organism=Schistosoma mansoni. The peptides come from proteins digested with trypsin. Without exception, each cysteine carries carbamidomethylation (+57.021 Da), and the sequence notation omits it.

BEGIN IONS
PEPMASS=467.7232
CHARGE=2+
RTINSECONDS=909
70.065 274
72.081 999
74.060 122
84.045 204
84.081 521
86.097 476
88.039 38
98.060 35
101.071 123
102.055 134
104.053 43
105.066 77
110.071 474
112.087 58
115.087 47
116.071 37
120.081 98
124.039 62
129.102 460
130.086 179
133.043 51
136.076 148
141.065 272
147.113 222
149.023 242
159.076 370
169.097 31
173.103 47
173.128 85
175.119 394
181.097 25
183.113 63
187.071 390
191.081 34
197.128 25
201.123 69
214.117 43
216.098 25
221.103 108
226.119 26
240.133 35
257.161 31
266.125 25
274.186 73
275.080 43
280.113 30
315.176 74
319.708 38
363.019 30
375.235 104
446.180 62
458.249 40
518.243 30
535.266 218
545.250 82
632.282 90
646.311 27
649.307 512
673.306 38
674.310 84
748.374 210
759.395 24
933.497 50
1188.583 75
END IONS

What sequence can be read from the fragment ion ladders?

Neutral mass 933.432 Da (precursor m/z 467.7232, 2+).

y series read C-terminus first; origin at water plus a proton (19.018):
y1 175.119: +156.101 = R
y2 274.186: +99.067 = V
y3 375.235: +101.049 = T
y4 535.266: +160.031 = C(+57.02)
y5 649.307: +114.041 = N
y6 748.374: +99.067 = V
Beyond the last y ion, up to the whole peptide (MH+): 186.07 = a gap (could be W, or A + D, or E + G, in either order)

Reading, N- to C-terminus: (186.07 Da)VNCTVR (unresolved stretches are given as masses).

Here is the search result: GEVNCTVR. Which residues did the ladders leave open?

GE accounts for the 186.07 gap (calc. 186.064).
The whole peptide comes to 933.434 Da, against 933.432 measured.

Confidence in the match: 0.99
Peak annotations: 72.08: Imm-V, 74.06: Imm-T, 84.05: Imm-E-18, 102.06: Imm-E, 112.09: Imm-R-17, 133.04: Imm-C(cam), 159.08: a(2), 175.12: y(1), 187.07: b(2), 257.16: y(2)-17, 274.19: y(2), 375.24: y(3), 518.24: y(4)-17, 535.27: y(4), 632.28: y(5)-17, 649.31: y(5), 748.37: y(6)